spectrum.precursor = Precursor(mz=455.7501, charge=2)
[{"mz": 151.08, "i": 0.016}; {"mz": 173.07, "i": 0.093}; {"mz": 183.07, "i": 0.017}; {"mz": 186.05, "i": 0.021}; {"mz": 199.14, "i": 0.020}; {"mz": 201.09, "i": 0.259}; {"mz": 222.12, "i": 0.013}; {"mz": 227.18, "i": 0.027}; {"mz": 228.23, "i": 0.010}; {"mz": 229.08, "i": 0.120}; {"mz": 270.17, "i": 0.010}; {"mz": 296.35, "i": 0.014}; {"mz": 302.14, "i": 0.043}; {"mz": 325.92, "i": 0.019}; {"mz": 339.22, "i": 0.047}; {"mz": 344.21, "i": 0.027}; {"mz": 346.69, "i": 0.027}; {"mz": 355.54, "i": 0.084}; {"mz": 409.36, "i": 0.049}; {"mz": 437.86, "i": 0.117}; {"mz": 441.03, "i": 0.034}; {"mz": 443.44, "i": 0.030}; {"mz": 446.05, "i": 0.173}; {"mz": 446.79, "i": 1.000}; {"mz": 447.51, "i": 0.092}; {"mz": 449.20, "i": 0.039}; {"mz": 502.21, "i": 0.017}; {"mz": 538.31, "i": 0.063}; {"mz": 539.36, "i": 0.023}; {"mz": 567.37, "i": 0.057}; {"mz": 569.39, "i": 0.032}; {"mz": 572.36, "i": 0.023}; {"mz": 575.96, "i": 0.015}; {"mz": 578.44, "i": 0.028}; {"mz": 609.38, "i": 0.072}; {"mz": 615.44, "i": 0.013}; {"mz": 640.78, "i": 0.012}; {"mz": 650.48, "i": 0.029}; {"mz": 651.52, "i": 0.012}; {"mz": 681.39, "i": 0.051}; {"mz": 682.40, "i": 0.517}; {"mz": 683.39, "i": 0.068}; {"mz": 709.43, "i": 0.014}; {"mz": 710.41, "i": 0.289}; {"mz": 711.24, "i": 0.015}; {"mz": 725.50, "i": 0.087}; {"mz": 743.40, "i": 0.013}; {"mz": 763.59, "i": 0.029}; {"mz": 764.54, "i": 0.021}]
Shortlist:
- SLTAEIDR(+6) 0.98
Modified residues: a heavy SILAC label on R8 | Chemical formula: C31[13C]6H65N11O15 | Calculated monoisotopic mass: 909.4863 Da | Explained intensity: 51% | Source protein: Arginine--tRNA ligase, cytoplasmic (RARS1, P54136) | Residues: 21-28 | Taxon: Homo sapiens | Precursor neutral mass: 909.486 Da
Assignments:
[{"mz": 151.08, "i": 0.016} (?); {"mz": 173.07, "i": 0.093} (a2); {"mz": 183.07, "i": 0.017} (?); {"mz": 186.05, "i": 0.021} (?); {"mz": 199.14, "i": 0.020} (?); {"mz": 201.09, "i": 0.259} (b2); {"mz": 222.12, "i": 0.013} (?); {"mz": 227.18, "i": 0.027} (?); {"mz": 228.23, "i": 0.010} (?); {"mz": 229.08, "i": 0.120} (?); {"mz": 270.17, "i": 0.010} (?); {"mz": 296.35, "i": 0.014} (?); {"mz": 302.14, "i": 0.043} (b3); {"mz": 325.92, "i": 0.019} (?); {"mz": 339.22, "i": 0.047} (?); {"mz": 344.21, "i": 0.027} (?); {"mz": 346.69, "i": 0.027} (?); {"mz": 355.54, "i": 0.084} (y6(2+)); {"mz": 409.36, "i": 0.049} (y3); {"mz": 437.86, "i": 0.117} (?); {"mz": 441.03, "i": 0.034} (?); {"mz": 443.44, "i": 0.030} (?); {"mz": 446.05, "i": 0.173} (?); {"mz": 446.79, "i": 1.000} (prec-H2O(2+)); {"mz": 447.51, "i": 0.092} (?); {"mz": 449.20, "i": 0.039} (?); {"mz": 502.21, "i": 0.017} (?); {"mz": 538.31, "i": 0.063} (y4); {"mz": 539.36, "i": 0.023} (y4 isotope); {"mz": 567.37, "i": 0.057} (?); {"mz": 569.39, "i": 0.032} (?); {"mz": 572.36, "i": 0.023} (?); {"mz": 575.96, "i": 0.015} (?); {"mz": 578.44, "i": 0.028} (?); {"mz": 609.38, "i": 0.072} (y5); {"mz": 615.44, "i": 0.013} (?); {"mz": 640.78, "i": 0.012} (?); {"mz": 650.48, "i": 0.029} (?); {"mz": 651.52, "i": 0.012} (?); {"mz": 681.39, "i": 0.051} (?); {"mz": 682.40, "i": 0.517} (?); {"mz": 683.39, "i": 0.068} (?); {"mz": 709.43, "i": 0.014} (?); {"mz": 710.41, "i": 0.289} (y6); {"mz": 711.24, "i": 0.015} (y6 isotope); {"mz": 725.50, "i": 0.087} (?); {"mz": 743.40, "i": 0.013} (?); {"mz": 763.59, "i": 0.029} (?); {"mz": 764.54, "i": 0.021} (?)]

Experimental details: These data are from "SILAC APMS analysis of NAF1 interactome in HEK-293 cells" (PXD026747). Sample organism: Homo sapiens. The sample: strain: Flp-In T-REx 293; material: cells; time: 3 h induction. Enzyme used for proteolysis: trypsin. Measured on LTQ Orbitrap Elite. MS2 resolution: low (0.5 m/z tolerance).